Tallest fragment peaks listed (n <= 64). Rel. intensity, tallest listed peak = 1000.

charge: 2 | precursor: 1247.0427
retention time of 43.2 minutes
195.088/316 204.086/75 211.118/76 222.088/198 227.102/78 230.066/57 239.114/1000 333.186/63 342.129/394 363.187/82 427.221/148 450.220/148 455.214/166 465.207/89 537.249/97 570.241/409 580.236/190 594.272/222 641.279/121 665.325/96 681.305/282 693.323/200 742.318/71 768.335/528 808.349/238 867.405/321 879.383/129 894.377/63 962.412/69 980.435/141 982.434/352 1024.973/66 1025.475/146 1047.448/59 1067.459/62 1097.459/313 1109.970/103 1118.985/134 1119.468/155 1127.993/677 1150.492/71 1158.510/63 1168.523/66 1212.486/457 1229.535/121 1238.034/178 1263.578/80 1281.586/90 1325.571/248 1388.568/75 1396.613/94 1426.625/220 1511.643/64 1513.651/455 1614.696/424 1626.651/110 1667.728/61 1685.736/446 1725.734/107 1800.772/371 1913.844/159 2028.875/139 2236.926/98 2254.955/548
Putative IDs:
* THPEDIN[Deamidated]ATSTIDDDVSSGSSSEK: 0.99
Formula: C99H157N27O48
Theoretical neutral mass: 2492.0674 Da
Error: +1.4 ppm
Matched intensity: 86%
Bonds covered: 19 of 23
Residues whose order the peaks leave open: T1-H2, P3-E4, S22-K24
Interpreted peaks: 211.118 = a2, 227.102 = internal-PE, 239.114 = b2, 342.129 = internal-PED, 363.187 = y3, 450.220 = y4, 455.214 = internal-PEDI, 465.207 = b4, 537.249 = y5, 570.241 = internal-PEDIN[Deamidated], 580.236 = b5, 594.272 = y6, 641.279 = internal-PEDIN[Deamidated]A, 665.325 = a6, 681.305 = y7, 693.323 = b6, 768.335 = y8, 808.349 = b7, 867.405 = y9, 879.383 = b8, 962.412 = b9-H2O, 980.435 = b9, 982.434 = y10, 1067.459 = b10, 1097.459 = y11, 1118.985 = y22-H2O++, 1119.468 = y22-NH3++, 1127.993 = y22++, 1150.492 = b11-H2O, 1168.523 = b11, 1212.486 = y12, 1238.034 = prec-H2O++, 1263.578 = b12-H2O, 1281.586 = b12, 1325.571 = y13, 1396.613 = b13, 1426.625 = y14, 1511.643 = b14, 1513.651 = y15, 1614.696 = y16, 1667.728 = y17-H2O, 1685.736 = y17, 1725.734 = b16, 1800.772 = y18, 1913.844 = y19, 2028.875 = y20, 2254.955 = y22

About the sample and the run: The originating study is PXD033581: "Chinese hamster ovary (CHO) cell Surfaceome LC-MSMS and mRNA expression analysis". Taxonomy: Cricetulus griseus. The sample: strain: CHO cells; material: cells; extract: cell surface capture N-glycopeptides (biotin hydrazide, streptavidin, PNGaseF release). The proteins were cleaved with trypsin. Spectra were acquired on Q Exactive HF-X.